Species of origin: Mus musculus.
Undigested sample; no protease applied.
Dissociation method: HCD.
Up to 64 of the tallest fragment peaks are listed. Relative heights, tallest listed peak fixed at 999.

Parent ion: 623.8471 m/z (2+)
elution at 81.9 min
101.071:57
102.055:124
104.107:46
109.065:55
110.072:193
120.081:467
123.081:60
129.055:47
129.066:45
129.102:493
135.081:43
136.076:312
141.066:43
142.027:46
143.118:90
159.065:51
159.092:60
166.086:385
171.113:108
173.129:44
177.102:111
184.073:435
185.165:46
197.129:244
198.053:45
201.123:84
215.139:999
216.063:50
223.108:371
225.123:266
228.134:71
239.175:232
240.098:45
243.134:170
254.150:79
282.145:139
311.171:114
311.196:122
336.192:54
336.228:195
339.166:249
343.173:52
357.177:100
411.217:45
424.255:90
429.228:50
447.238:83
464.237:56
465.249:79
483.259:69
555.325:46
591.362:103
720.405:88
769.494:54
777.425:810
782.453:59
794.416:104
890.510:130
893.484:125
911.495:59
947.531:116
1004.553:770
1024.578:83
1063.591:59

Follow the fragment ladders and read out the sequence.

The precursor, m/z 623.8471 with charge state 2+, has neutral mass 1245.680 Da.

Series: y; read from: C-terminus; start: water plus a proton (19.018):
y1 166.086: +147.068 = F
y2 223.108: +57.022 = G
y3 336.192: +113.084 = L/I
y5 591.362: +255.170 = a gap that could be R + V
y6 720.405: +129.043 = E
y7 777.425: +57.020 = G
y8 890.510: +113.085 = L/I
y9 947.531: +57.021 = G
y10 1004.553: +57.022 = G
What is left from the last y ion to MH+: 242.13 = a gap that could be E + L/I, or K + N

b ladder, starting at 1.007 for a proton, read from the N-terminus:
b2 243.134: +242.127 = a gap that could be E + L/I, or K + N
b(n) 357.177: +114.043 = a gap consistent with N, or G + G
b(n) 911.495: +554.318 = a gap of unknown composition
b(n) 1024.578: +113.083 = L/I
From: last b ion; to: whole peptide (MH+ - H2O); difference: 204.10 = a gap that could be F + G

From these steps alone: [gap 242.127]GGLGE[gap 255.170]LGF. I and L are not distinguished.

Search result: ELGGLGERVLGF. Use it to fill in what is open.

- EL: calculated 242.127, observed 242.127
- RV: calculated 255.170, observed 255.170
Peptide mass: 1245.672 Da (calculated).

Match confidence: very strong, 99%
Matched peaks: 215.139: a2 | 777.425: y7 | 1004.553: y10 | 120.081: F immonium | 166.086: y1 | 223.108: y2 | 225.123: b2-H2O | 339.166: b4-H2O | 243.134: b2 | 282.145: b3-H2O | 890.510: y8 | 893.484: b9-H2O | 102.055: a1 | 947.531: y9 | 171.113: internal LG | 794.416: b8-H2O | 591.362: y5 | 357.177: b4 | 143.118: internal LG-CO | 720.405: y6 | 1024.578: b10 | 228.134: internal LGG | 911.495: b9 | 1063.591: b11-H2O | 336.192: y3 | 343.173: internal GER